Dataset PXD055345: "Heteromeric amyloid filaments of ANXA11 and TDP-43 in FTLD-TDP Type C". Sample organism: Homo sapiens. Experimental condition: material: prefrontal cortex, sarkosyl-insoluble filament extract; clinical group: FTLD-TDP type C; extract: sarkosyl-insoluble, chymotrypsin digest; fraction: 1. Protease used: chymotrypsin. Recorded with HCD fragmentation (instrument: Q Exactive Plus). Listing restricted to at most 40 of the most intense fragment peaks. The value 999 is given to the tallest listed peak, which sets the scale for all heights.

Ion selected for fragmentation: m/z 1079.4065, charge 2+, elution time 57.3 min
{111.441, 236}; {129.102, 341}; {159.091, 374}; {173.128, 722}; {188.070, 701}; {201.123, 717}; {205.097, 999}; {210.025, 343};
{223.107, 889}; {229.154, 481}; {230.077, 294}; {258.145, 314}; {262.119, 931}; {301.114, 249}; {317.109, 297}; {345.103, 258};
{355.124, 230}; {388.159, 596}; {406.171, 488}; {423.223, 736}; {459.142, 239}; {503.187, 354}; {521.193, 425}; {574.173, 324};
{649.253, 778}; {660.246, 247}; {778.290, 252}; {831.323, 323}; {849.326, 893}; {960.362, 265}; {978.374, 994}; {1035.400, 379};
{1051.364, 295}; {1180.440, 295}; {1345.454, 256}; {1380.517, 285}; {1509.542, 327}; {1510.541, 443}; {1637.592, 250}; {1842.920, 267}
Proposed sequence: DNDNDKFEGNC[Carbamidomethyl]AEQDGSGW [99%]
Formula: C86H120N26O38S
Calculated mass: 2156.7978 Da
Precursor mass error: +0.3 ppm
Matched intensity: 63%
Bonds covered: 13 of 18
Organism: Homo sapiens
Measured neutral mass: 2156.798 Da
Order not shown by the fragments: D1-N2, K6-F7, N10-A12, G16-S17
Annotated peaks: 159.091 is immonium W, 205.097 is y1, 230.077 is b2, 262.119 is y2, 301.114 is int(EGN), 317.109 is a3, 345.103 is b3, 388.159 is y4-18, 406.171 is y4, 459.142 is b4, 503.187 is y5-18, 521.193 is y5, 574.173 is b5, 649.253 is y6, 778.290 is y7, 831.323 is b7-18, 849.326 is b7, 960.362 is b8-18, 978.374 is b8, 1035.400 is b9, 1180.440 is y11, 1380.517 is b12, 1509.542 is b13, 1510.541 is b13 isotope, 1637.592 is b14